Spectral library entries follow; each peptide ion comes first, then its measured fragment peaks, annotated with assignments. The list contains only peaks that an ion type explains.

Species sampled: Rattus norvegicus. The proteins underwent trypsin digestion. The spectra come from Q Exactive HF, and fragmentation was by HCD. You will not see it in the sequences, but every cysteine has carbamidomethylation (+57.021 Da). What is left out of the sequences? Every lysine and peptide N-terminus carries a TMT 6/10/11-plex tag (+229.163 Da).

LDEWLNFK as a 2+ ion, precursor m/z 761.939
mz=120.081 int=20 ann=immonium F
mz=230.171 int=54 ann=whole tag
mz=343.255 int=10 ann=b1+
mz=376.276 int=100 ann=y1+
mz=458.283 int=24 ann=b2+
mz=523.346 int=9 ann=y2+
mz=587.324 int=11 ann=b3+
mz=637.390 int=10 ann=y3+
mz=753.429 int=8 ann=precursor-NH3++
mz=773.403 int=9 ann=b4+
mz=936.547 int=10 ann=y5+
mz=1065.585 int=9 ann=y6+
How sure: almost certain, 99%

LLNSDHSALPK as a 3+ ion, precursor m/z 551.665
mz=110.072 int=100 ann=immonium H
mz=230.170 int=33 ann=whole tag
mz=237.168 int=7 ann=y2++
mz=343.253 int=5 ann=b1+
mz=376.275 int=47 ann=y1+
mz=455.253 int=23 ann=b6++
mz=473.329 int=89 ann=y2+
mz=489.764 int=19 ann=b7-H2O++
mz=498.769 int=12 ann=b7++
mz=525.283 int=23 ann=b8-H2O++
mz=534.288 int=14 ann=b8++
mz=545.991 int=5 ann=precursor-NH3+++
mz=586.412 int=9 ann=y3+
mz=657.447 int=10 ann=y4+
mz=744.477 int=8 ann=y5+
mz=772.443 int=42 ann=b5+
How sure: almost certain, 99%

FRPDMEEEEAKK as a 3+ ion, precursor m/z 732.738
mz=230.171 int=68 ann=whole tag
mz=373.214 int=20 ann=b4++
mz=376.275 int=37 ann=y1+
mz=402.791 int=37 ann=y3++
mz=467.313 int=21 ann=y4++
mz=531.834 int=30 ann=y5++
mz=533.344 int=17 ann=b2+
mz=596.355 int=20 ann=y6++
mz=696.815 int=7 ann=b9++
mz=726.398 int=72 ann=y8++
mz=727.066 int=100 ann=precursor-NH3+++
mz=745.418 int=54 ann=b4+
mz=804.572 int=7 ann=y3+
mz=832.428 int=28 ann=y10++
mz=910.978 int=11 ann=b11++
mz=1005.508 int=8 ann=b6+
mz=1134.559 int=8 ann=b7+
mz=1263.578 int=12 ann=b8+
mz=1392.651 int=11 ann=b9+
mz=1451.791 int=7 ann=y8+
How sure: almost certain, 99%

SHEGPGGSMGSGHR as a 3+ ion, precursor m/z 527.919
mz=102.056 int=24 ann=immonium E
mz=110.072 int=26 ann=immonium H
mz=112.088 int=8 ann=immonium R-NH3
mz=155.082 int=13 ann=int(GP)
mz=175.119 int=52 ann=y1+
mz=212.103 int=16 ann=int(GPG)
mz=227.635 int=23 ann=b2++
mz=230.171 int=27 ann=whole tag
mz=292.156 int=22 ann=b3++
mz=311.661 int=9 ann=b4-H2O++
mz=317.203 int=25 ann=b1+
mz=320.668 int=75 ann=b4++
mz=397.705 int=21 ann=b6++
mz=426.212 int=12 ann=b7++
mz=426.270 int=17 ann=a2+
mz=436.250 int=12 ann=b2-H2O+
mz=454.262 int=81 ann=b2+
mz=456.234 int=20 ann=y4+
mz=460.727 int=31 ann=b8-H2O++
mz=469.731 int=30 ann=b8++
mz=471.717 int=34 ann=y10++
mz=500.226 int=14 ann=y11++
mz=513.255 int=85 ann=y5+
mz=521.915 int=15 ann=precursor-H2O+++
mz=555.310 int=14 ann=a3+
mz=583.305 int=50 ann=b3+
mz=640.327 int=100 ann=b4+
mz=644.294 int=60 ann=y6+
mz=731.327 int=45 ann=y7+
mz=788.352 int=49 ann=y8+
mz=827.360 int=10 ann=y9-H2O+
mz=845.370 int=80 ann=y9+
mz=942.426 int=32 ann=y10+
mz=999.441 int=24 ann=y11+
How sure: almost certain, 99%

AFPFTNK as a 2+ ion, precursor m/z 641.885
mz=120.081 int=100 ann=immonium F
mz=230.171 int=100 ann=whole tag
mz=273.213 int=12 ann=a1+
mz=301.208 int=31 ann=b1+
mz=376.276 int=39 ann=y1+
mz=448.275 int=21 ann=b2+
mz=835.489 int=23 ann=y5+
How sure: highly likely, 95%

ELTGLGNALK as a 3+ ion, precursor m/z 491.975
mz=102.056 int=6 ann=immonium E
mz=230.171 int=32 ann=whole tag
mz=376.276 int=100 ann=y1+
mz=489.361 int=42 ann=y2+
mz=560.402 int=12 ann=y3+
mz=573.341 int=4 ann=b3+
mz=630.367 int=25 ann=b4+
mz=674.441 int=8 ann=y4+
mz=743.454 int=8 ann=b5+
mz=800.473 int=9 ann=b6+
mz=914.516 int=4 ann=b7+
How sure: almost certain, 99%